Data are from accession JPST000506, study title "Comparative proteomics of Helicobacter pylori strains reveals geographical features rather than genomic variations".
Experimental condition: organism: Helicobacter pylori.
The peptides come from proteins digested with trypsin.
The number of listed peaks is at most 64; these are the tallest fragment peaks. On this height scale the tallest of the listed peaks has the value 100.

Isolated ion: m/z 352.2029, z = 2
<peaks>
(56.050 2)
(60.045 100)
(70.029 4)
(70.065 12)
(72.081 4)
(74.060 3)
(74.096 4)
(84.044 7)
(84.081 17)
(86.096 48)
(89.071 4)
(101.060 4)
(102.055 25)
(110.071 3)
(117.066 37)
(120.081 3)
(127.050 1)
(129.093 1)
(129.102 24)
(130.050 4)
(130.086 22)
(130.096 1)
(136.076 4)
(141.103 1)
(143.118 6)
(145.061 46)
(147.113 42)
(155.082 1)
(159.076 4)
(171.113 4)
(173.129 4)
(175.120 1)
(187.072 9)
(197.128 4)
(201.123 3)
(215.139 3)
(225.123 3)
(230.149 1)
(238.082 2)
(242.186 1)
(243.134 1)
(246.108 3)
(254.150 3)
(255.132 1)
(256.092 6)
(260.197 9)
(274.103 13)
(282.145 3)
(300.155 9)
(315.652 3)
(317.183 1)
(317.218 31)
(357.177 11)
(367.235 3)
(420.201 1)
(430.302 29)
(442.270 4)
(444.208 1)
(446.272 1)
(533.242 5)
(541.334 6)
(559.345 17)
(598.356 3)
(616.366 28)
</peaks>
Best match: SGEIGIK - 0.60; or SGELGIK - 0.35
These differ only by I and L, which have the same mass.
Peak labels, assuming the first: a1 60.045; immonium L/I 86.096; b2 145.061; y1 147.113; a2 117.066; y3 317.218; y4 430.302; y6 616.366; immonium E 102.055; y1-H2O 129.102; y1-NH3 130.086; immonium K-NH3 84.081; y5 559.345; b3 274.103; internal GEIG 357.177; internal GEI 300.155; y2 260.197; internal GE 187.072; immonium E-H2O 84.044; internal IG-CO 143.118; y5-H2O 541.334; b3-H2O 256.092; internal IG 171.113; internal GE-CO 159.076; internal EI-CO 215.139; internal EI-H2O 225.123; y6-H2O 598.356; internal GEI-H2O 282.145; a3 246.108; internal EI 243.134; b2-H2O 127.050; y2-H2O 242.186; b5 444.208